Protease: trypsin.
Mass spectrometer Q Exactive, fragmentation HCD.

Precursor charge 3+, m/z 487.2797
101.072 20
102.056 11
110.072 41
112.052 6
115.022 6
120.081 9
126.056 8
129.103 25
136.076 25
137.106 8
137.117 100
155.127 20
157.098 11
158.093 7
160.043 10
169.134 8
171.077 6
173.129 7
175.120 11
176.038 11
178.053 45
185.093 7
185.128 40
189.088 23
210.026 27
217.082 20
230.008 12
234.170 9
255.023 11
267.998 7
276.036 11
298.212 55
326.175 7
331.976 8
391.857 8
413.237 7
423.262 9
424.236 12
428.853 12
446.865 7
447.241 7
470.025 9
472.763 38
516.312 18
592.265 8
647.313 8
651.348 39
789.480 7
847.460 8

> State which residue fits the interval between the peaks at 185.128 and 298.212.
Spacing 113.084 -> leucine or isoleucine (L/I), residue mass 113.084.

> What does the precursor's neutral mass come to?
Taking the proton mass 1.00728 off the m/z and then multiplying by 3 gives 1458.817 Da.

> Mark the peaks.
  185.13 y1
  298.21 y2
  413.24 y3
  651.35 y5
  326.18 y5²⁺
  847.46 y7
  424.24 y7²⁺
  472.76 y8²⁺
  137.12 b2²⁺
  516.31 b4
  647.31 int(PPVTHD)
  101.07 Q immonium
  110.07 H immonium

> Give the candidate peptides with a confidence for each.
K[Label:13C(6)15N(2)]K[Label:13C(6)15N(2)]QDPPVTHDLR[Label:13C(6)15N(4)]
Reliability: 0.99